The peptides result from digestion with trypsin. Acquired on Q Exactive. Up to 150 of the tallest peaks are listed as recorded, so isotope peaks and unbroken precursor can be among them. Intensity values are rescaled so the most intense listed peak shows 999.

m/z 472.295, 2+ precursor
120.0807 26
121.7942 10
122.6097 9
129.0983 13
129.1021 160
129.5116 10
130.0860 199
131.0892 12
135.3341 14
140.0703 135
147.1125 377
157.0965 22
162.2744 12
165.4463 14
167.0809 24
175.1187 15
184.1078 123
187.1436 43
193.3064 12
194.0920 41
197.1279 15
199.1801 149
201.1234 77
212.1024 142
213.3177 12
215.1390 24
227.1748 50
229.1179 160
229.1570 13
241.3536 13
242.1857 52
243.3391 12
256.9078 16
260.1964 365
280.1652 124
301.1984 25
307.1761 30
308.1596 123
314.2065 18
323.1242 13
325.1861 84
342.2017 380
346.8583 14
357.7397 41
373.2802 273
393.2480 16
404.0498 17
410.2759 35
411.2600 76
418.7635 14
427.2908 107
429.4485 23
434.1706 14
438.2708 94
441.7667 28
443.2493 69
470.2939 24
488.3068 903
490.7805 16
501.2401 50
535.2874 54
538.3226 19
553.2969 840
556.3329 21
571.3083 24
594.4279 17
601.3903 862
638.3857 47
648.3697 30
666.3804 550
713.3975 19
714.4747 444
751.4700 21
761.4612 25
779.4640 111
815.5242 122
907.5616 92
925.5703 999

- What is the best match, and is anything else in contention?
  - QTLIDIIK (0.99)

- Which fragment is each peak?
  y4 = 488.3068; y5 = 601.3903; b5-H2O = 553.2969; b6-H2O = 666.3804; y6 = 714.4747; internal-LID = 342.2017; y1 = 147.1125; y2 = 260.1964; y3 = 373.2802; y1-NH3 = 130.0860; y1-H2O = 129.1021; internal-ID = 229.1179; internal-LI-CO = 199.1801; b2-H2O = 212.1024; y7 = 815.5242; b7-H2O = 779.4640; b4-H2O = 438.2708; b3-H2O = 325.1861; internal-ID-CO = 201.1234; internal-TLID = 443.2493; y2-H2O = 242.1857; internal-LI = 227.1748; internal-TL-CO = 187.1436; y6^2 = 357.7397; y5^2 = 301.1984; internal-TL = 215.1390; y4-H2O = 470.2939; b5 = 571.3083; internal-TL-H2O = 197.1279; y1-NH3+i = 131.0892